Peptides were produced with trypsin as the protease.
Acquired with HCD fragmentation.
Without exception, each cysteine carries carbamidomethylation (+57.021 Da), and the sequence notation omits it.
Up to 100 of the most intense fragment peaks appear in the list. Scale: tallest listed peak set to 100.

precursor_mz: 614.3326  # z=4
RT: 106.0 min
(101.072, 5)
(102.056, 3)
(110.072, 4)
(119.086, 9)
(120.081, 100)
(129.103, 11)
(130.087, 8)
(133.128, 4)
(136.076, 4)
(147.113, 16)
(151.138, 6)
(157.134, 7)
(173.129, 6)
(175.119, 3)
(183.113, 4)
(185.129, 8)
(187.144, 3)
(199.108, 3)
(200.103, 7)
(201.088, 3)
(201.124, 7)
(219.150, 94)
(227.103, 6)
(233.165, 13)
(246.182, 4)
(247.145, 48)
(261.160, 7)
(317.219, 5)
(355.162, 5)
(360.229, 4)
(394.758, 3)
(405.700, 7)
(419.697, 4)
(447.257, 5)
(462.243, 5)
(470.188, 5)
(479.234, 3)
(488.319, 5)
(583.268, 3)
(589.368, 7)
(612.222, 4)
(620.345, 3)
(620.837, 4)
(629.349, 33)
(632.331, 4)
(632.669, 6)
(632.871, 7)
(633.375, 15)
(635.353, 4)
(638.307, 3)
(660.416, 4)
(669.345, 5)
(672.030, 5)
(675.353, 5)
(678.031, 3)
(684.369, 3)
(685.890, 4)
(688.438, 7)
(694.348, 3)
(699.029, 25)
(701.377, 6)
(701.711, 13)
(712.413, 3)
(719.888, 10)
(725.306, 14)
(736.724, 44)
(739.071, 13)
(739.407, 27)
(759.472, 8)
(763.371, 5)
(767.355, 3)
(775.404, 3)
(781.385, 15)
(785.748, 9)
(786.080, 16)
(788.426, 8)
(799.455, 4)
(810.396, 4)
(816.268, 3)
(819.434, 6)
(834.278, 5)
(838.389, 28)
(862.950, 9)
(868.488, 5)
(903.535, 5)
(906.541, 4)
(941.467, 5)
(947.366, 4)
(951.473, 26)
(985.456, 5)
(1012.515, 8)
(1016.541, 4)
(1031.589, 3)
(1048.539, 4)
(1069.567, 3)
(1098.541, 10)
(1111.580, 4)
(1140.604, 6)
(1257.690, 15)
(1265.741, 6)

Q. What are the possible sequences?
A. VFLAECHNLLPEQDKMLVAVK 99%

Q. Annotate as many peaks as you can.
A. 101.07 is Imm-Q, 102.06 is Imm-E, 110.07 is Imm-H, 120.08 is Imm-F, 129.10 is y1-H2O, 130.09 is y1-NH3, 147.11 is y1, 157.13 is LA-CO internal, 185.13 is LA internal, 199.11 is PE-CO internal, 201.09 is AE internal, 219.15 is a2, 227.10 is PE internal, 233.17 is FL-CO internal, 246.18 is y2, 247.15 is b2, 261.16 is FL internal, 317.22 is y3, 355.16 is PEQ internal, 360.23 is b3, 394.76 is y7²⁺, 470.19 is PEQD internal, 620.35 is y11-H2O²⁺, 620.84 is y11-NH3²⁺, 629.35 is y11²⁺, 632.33 is y16³⁺, 632.67 is y16³⁺ M+1, 660.42 is y6, 675.35 is y17³⁺, 685.89 is y12²⁺, 699.03 is y18³⁺, 736.72 is y19³⁺, 785.75 is y20³⁺, 786.08 is y20³⁺ M+1, 799.46 is y14²⁺, 903.54 is y8, 1012.52 is y17²⁺, 1031.59 is y9, 1257.69 is y11

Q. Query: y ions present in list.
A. y1, y2, y3, y6, y7, y8, y9, y11, y12, y14, y16, y17, y18, y19 and y20.

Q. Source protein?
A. High affinity nerve growth factor receptor (NTRK1, P04629), residues 524 to 544.

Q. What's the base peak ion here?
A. For m/z 120.081, the assignment is Imm-F: the immonium ion of phenylalanine.